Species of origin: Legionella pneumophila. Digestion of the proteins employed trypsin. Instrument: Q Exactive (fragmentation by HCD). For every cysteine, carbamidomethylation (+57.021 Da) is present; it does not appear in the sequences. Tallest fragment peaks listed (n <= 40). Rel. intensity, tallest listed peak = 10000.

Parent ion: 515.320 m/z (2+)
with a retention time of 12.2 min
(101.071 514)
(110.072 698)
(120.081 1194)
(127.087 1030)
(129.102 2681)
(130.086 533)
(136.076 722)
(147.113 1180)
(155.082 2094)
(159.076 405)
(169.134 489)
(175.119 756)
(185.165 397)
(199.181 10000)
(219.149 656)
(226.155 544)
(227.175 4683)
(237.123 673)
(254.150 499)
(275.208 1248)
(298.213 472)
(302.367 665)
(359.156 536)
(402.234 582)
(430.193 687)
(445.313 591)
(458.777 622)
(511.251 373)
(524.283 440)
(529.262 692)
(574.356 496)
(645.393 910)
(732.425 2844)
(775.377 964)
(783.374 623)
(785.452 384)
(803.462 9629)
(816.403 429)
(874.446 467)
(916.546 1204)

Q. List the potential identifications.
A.
1. LLASAEAVKK, confident, 99%

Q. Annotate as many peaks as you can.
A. 129.102: y(1)-H2O, 130.086: y(1)-NH3, 147.113: y(1), 159.076: internal AS, 199.181: a(2), 227.175: b(2), 275.208: y(2), 298.213: b(3), 359.156: internal ASAE, 402.234: y(8)^2, 445.313: y(4), 458.777: y(9)^2, 574.356: y(5), 645.393: y(6), 732.425: y(7), 785.452: y(8)-H2O, 803.462: y(8), 916.546: y(9)

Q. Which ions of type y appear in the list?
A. y1, y2, y4, y5, y6, y7, y8 and y9.

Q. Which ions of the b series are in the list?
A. b2 and b3.

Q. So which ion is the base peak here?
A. It is a(2) at m/z 199.181: the first 2 residues (LL), charge 1+, minus CO.

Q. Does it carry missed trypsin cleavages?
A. Missed after K9; count 1.